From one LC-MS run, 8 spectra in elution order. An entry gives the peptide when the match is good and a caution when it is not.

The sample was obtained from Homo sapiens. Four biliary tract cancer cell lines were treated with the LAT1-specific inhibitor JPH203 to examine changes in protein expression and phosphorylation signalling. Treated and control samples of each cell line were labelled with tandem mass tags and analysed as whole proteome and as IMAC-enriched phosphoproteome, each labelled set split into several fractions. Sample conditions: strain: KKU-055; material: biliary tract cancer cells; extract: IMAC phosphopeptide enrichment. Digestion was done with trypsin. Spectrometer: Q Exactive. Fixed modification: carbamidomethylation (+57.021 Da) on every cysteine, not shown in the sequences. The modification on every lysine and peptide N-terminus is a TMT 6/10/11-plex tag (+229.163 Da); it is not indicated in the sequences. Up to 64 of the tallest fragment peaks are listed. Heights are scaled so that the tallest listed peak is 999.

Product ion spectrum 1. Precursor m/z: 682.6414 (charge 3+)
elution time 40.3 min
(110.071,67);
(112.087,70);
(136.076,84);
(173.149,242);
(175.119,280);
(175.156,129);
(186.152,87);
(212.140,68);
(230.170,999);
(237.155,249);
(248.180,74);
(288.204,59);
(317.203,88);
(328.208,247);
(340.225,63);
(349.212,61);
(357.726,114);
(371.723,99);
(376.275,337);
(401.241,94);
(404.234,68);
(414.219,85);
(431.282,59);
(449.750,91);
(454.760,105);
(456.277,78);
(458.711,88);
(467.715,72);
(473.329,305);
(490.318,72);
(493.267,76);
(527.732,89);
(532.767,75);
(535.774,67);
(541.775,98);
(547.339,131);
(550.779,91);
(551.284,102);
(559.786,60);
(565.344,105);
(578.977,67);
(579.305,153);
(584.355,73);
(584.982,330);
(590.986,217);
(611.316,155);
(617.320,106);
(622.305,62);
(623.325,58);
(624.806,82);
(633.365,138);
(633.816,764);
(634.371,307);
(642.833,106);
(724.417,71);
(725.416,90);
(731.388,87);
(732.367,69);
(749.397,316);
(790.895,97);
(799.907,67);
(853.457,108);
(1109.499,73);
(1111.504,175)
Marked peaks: 376.275 = y1 +K, 490.318 = y2 +N, 547.339 = y3 +G, 634.371 = y4 +S, 749.397 = y5 +D, 317.203 = b1 +S, 237.155 = b2²⁺ +R, 731.388 = y5-H2O, 732.367 = y5-NH3, 456.277 = b2-NH3, 328.208 = b4-H3PO4²⁺, 371.723 = b5-H3PO4²⁺, 112.087 = imm. R-NH3, 230.170 = whole tag
ID: SRLS(ph)SS(ph)SSNDSGNK at M+2 30% or SRLS(ph)SSS(ph)SNDSGNK at M+2 30% or SRLS(ph)SSSS(ph)NDSGNK at M+2 25% or other 15%
Measured neutral mass: 2044.902 Da (M+2 peak)

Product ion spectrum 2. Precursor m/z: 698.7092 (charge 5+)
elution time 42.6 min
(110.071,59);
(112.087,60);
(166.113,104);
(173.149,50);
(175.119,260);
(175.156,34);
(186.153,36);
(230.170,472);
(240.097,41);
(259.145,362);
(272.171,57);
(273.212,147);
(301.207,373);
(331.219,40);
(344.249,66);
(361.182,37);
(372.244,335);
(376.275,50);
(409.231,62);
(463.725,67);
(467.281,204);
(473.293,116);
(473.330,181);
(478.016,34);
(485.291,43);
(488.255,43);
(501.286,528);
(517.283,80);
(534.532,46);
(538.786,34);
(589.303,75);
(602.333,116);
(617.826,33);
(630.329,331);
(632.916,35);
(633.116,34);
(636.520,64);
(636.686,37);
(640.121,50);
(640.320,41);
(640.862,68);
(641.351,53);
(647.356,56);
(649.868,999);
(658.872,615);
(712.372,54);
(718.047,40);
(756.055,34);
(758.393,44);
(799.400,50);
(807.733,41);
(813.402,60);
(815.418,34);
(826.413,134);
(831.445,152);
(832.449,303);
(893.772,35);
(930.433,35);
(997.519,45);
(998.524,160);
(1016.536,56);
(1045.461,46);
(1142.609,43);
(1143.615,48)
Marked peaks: 175.119 = y1 +R, 331.219 = y2 +R, 166.113 = y2²⁺, 517.283 = y4 +GE, 259.145 = y4²⁺, 301.207 = b1 +A, 372.244 = b2 +A, 501.286 = b3 +E, 630.329 = b4 +E, 758.393 = b5 +Q, 930.433 = b7 +GD, 1045.461 = b8 +D, 463.725 = y9-H3PO4²⁺, 273.212 = a1, 344.249 = a2, 473.293 = a3, 602.333 = a4, 112.087 = imm. R-NH3, 230.170 = whole tag
ID: AAEEQGDDQDS(ph)EKS(ph)KPAGS(ph)DGERR 90%
Theoretical neutral mass: 3488.5104 Da | Measured neutral mass: 3488.510 Da | Order not shown by the fragments: G6-D7, Q9-D20, G21-E22

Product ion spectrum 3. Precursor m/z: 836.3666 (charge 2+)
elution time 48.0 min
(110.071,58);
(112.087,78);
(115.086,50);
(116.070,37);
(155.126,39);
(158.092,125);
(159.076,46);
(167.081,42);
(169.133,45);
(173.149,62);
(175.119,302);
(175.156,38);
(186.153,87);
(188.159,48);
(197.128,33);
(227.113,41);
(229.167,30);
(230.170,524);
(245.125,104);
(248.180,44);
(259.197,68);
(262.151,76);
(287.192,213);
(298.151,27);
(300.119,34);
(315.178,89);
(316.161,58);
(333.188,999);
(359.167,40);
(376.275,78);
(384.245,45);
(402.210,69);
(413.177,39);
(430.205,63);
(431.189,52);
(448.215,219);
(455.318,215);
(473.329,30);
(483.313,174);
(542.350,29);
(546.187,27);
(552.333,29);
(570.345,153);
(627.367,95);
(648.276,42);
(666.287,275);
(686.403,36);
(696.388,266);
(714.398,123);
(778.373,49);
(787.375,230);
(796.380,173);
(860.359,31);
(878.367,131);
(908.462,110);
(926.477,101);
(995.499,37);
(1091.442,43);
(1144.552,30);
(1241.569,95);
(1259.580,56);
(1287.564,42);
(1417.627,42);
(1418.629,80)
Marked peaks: 175.119 = y1 +R, 262.151 = y2 +S, 333.188 = y3 +A, 448.215 = y4 +N(deam), 287.192 = b1 +G, 384.245 = b2 +P, 483.313 = b3 +V, 570.345 = b4 +S, 627.367 = b5 +G, 714.398 = b6 +S, 926.477 = b8 +PD, 158.092 = y1-NH3, 245.125 = y2-NH3, 315.178 = y3-H2O, 316.161 = y3-NH3, 430.205 = y4-H2O, 431.189 = y4-NH3, 648.276 = y6-H3PO4, 860.359 = y8-H3PO4, 1091.442 = y11-H3PO4, 1287.564 = y13-H3PO4, 552.333 = b4-H2O, 696.388 = b6-H2O, 908.462 = b8-H2O, 995.499 = b9-H3PO4, 1241.569 = b11-H3PO4, 259.197 = a1, 455.318 = a3, 542.350 = a4, 686.403 = a6, 787.375 = p-H3PO4²⁺, 159.076 = int. AS, 169.133 = int. PV-CO, 197.128 = int. PV, 300.119 = int. SPD, 112.087 = imm. R-NH3, 230.170 = whole tag
ID: GPVSGSPDS(ph)MN(deam)ASR 90%
Theoretical neutral mass: 1670.7174 Da | Measured neutral mass: 1670.719 Da | Order not shown by the fragments: P7-D8, S9-M10

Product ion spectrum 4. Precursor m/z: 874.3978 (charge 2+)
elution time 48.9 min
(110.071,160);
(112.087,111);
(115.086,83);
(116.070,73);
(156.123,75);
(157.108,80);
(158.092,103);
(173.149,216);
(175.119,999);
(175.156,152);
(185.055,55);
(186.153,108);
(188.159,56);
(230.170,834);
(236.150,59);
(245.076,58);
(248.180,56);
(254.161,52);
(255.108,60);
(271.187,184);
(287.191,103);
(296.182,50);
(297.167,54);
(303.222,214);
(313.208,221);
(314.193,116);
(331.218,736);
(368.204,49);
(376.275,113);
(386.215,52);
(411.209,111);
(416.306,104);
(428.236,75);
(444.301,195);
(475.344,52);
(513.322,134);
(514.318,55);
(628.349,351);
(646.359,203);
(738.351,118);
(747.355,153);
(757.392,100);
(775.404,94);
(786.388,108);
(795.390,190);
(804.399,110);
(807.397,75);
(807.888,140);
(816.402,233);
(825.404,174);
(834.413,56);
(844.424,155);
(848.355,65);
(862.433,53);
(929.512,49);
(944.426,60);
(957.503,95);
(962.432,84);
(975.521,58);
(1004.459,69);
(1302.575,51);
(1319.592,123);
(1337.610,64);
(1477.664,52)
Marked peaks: 175.119 = y1 +R, 331.218 = b1 +T, 444.301 = b2 +L, 646.359 = b4 +SD, 775.404 = b5 +E, 862.433 = b6 +S, 975.521 = b7 +I, 157.108 = y1-H2O, 158.092 = y1-NH3, 313.208 = y2-H2O, 314.193 = y2-NH3, 428.236 = y3-H2O, 1004.459 = y8-H3PO4, 513.322 = b3-H2O, 628.349 = b4-H2O, 757.392 = b5-H2O, 844.424 = b6-H2O, 957.503 = b7-H2O, 1319.592 = b10-H3PO4, 738.351 = b11-H3PO4²⁺, 303.222 = a1, 416.306 = a2, 825.404 = p-H3PO4²⁺, 245.076 = int. DE, 112.087 = imm. R-NH3, 230.170 = whole tag
ID: TLSDESICS(ph)N(deam)RR 90%
Theoretical neutral mass: 1746.7811 Da | Measured neutral mass: 1746.781 Da | Order not shown by the fragments: S3-D4, C8-R11

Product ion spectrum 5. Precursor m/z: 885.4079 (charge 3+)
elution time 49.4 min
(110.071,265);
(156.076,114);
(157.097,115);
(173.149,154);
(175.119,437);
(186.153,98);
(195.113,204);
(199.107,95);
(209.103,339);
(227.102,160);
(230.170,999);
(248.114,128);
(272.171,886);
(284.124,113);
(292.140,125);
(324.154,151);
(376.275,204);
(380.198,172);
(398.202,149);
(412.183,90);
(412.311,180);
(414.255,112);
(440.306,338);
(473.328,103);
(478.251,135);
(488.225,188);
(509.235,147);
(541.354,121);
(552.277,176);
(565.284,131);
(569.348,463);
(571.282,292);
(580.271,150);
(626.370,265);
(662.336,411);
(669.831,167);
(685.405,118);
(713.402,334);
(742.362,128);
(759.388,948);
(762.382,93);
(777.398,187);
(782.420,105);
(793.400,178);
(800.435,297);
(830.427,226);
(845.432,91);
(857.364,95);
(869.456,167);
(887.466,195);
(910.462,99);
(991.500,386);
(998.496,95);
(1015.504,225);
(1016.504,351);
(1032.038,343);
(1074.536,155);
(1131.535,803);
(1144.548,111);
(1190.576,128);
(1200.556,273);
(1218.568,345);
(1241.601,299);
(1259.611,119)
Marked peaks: 175.119 = y1 +R, 272.171 = y2 +P, 857.364 = y7, 440.306 = b2 +PL, 569.348 = b3 +E, 626.370 = b4 +G, 713.402 = b5 +S, 800.435 = b6 +S, 887.466 = b7 +S, 1016.504 = b8 +E, 1131.535 = b9 +D, 1218.568 = b10 +S, 478.251 = y4-H3PO4, 565.284 = y5-H3PO4, 662.336 = y6-H3PO4, 759.388 = y7-H3PO4, 380.198 = y7-H3PO4²⁺, 830.427 = y8-H3PO4, 1015.504 = y10-H3PO4, 1144.548 = y11-H3PO4, 1241.601 = y12-H3PO4, 669.831 = y13-H3PO4²⁺, 782.420 = b6-H2O, 869.456 = b7-H2O, 998.496 = b8-H2O, 1200.556 = b10-H2O, 412.311 = a2, 541.354 = a3, 685.405 = a5, 1190.576 = a10, 195.113 = int. PP, 199.107 = int. PE-CO, 227.102 = int. PE, 284.124 = int. PEG, 324.154 = int. PPE, 412.183 = int. PEGQ, 509.235 = int. PPEGQ, 580.271 = int. PPEGQA, 110.071 = imm. H, 230.170 = whole tag
ID: PLEGSSSEDSPPEGQAPPSHS(ph)PR 98%
Theoretical neutral mass: 2653.1860 Da | Measured neutral mass: 2653.202 Da | Order not shown by the fragments: P1-L2, P11-A16, P17-S21

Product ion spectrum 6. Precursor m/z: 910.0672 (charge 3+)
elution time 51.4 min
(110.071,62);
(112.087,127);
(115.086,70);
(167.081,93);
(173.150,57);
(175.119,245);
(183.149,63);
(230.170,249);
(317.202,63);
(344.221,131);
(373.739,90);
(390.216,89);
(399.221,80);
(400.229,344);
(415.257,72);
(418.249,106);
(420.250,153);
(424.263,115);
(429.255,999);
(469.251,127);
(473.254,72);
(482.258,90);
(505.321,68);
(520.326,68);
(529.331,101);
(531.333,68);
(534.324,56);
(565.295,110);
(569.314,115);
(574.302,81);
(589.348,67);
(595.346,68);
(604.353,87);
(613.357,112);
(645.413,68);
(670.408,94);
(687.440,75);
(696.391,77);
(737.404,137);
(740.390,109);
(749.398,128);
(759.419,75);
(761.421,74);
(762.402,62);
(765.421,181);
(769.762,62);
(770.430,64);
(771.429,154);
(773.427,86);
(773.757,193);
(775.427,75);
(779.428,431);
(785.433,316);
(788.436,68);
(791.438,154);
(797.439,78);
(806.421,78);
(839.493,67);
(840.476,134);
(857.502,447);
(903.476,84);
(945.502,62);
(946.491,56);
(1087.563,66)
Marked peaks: 175.119 = y1 +R, 400.229 = y3 +PQ, 317.202 = b1 +S, 418.249 = b2 +T, 531.333 = b3 +L, 687.440 = b4 +R, 344.221 = b4²⁺, 469.251 = y4-H3PO4, 779.428 = y7-H3PO4, 390.216 = y7-H3PO4²⁺, 670.408 = b4-NH3, 857.502 = b6-H3PO4, 429.255 = b6-H3PO4²⁺, 534.324 = b8-H3PO4²⁺, 574.302 = b8-H2O²⁺, 613.357 = b10-H3PO4²⁺, 112.087 = imm. R-NH3, 230.170 = whole tag
ID: STLRST(ph)PLASPS(ph)PS(ph)PGRS(ph)PQR 55% or STLRST(ph)PLAS(ph)PS(ph)PSPGRS(ph)PQR 15% or STLRST(ph)PLAS(ph)PSPS(ph)PGRS(ph)PQR 10% or STLRST(ph)PLAS(ph)PS(ph)PS(ph)PGRSPQR 5%
Measured neutral mass: 2727.180 Da

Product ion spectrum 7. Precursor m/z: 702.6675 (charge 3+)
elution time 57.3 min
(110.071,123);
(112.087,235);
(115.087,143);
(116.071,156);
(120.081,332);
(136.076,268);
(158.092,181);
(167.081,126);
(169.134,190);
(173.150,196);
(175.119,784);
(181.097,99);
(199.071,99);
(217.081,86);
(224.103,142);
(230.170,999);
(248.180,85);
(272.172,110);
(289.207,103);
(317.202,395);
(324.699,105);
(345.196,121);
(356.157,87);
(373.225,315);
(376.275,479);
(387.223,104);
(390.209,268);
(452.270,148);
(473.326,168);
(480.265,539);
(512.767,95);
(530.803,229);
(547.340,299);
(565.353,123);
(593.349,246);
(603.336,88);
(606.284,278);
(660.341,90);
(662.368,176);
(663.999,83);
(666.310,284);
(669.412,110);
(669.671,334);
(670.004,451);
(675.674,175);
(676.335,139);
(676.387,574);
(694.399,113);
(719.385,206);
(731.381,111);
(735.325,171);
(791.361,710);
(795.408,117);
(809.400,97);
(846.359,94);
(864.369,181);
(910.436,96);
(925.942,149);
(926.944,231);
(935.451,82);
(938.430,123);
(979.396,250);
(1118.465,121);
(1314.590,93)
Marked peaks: 175.119 = y1 +R, 390.209 = y3 +SQ, 606.284 = y5 +SE, 735.325 = y6 +E, 864.369 = y7 +E, 979.396 = y8 +D, 666.310 = y11²⁺ +PVR, 317.202 = b1 +S, 480.265 = b2 +Y, 593.349 = b3 +L, 158.092 = y1-NH3, 846.359 = y7-H2O, 1118.465 = y9-NH3, 1314.590 = y11-NH3, 676.387 = b4-H3PO4, 809.400 = b12-H3PO4²⁺, 289.207 = a1, 452.270 = a2, 565.353 = a3, 669.671 = p-H3PO4³⁺, 112.087 = imm. R-NH3, 136.076 = imm. Y, 230.170 = whole tag, 670.004 = p-H3PO4³⁺ 13C
ID: SYLT(ph)PVRDEESESQR at M+1 99%
Theoretical neutral mass: 2103.9677 Da | Measured neutral mass: 2104.981 Da (M+1 peak) | Order not shown by the fragments: P5-R7, S11-E12, S13-Q14

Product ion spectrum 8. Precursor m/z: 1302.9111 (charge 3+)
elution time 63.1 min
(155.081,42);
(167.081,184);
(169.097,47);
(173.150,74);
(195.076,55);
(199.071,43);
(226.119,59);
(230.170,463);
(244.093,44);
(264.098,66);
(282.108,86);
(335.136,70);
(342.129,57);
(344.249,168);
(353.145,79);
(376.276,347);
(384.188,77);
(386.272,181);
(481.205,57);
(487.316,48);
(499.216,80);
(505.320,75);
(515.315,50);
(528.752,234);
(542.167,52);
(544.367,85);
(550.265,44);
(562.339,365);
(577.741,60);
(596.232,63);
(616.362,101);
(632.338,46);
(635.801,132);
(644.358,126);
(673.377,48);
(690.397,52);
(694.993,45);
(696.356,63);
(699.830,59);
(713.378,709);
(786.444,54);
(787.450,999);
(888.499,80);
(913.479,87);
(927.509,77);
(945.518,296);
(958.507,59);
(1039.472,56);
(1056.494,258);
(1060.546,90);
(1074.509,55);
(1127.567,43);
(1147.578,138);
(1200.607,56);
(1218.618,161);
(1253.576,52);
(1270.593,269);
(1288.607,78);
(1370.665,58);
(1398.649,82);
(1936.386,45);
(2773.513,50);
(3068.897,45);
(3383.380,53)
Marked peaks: 376.276 = y1 +K, 505.320 = y2 +E, 562.339 = y3 +G, 690.397 = y4 +Q, 787.450 = y5 +P, 888.499 = y6 +T, 945.518 = y7 +G, 1060.546 = y8 +D, 1147.578 = y9 +S, 1218.618 = y10 +A, 386.272 = b1 +R, 515.315 = b2 +E, 644.358 = b3 +E, 577.741 = b7²⁺, 673.377 = y4-NH3, 927.509 = y7-H2O, 1200.607 = y10-H2O, 713.378 = b4-H3PO4, 1056.494 = b7-H3PO4, 528.752 = b7-H3PO4²⁺, 1270.593 = b9-H3PO4, 635.801 = b9-H3PO4²⁺, 1398.649 = b10-H3PO4, 699.830 = b10-H3PO4²⁺, 3383.380 = b29-H2O, 487.316 = a2, 616.362 = a3, 226.119 = int. QP, 244.093 = int. DQ, 384.188 = int. PSAQ, 499.216 = int. PSAQD, 230.170 = whole tag
ID: REES(ph)PMDVDQPS(ph)PSAQDTQSIASDGTPQGEK at M+1 60% or REES(ph)PMDVDQPSPS(ph)AQDTQSIASDGTPQGEK at M+1 15% or REES(ph)PMDVDQPSPSAQDTQS(ph)IASDGTPQGEK at M+1 15% or REES(ph)PMDVDQPSPSAQDT(ph)QSIASDGTPQGEK at M+1 10%
Measured neutral mass: 3905.711 Da (M+1 peak)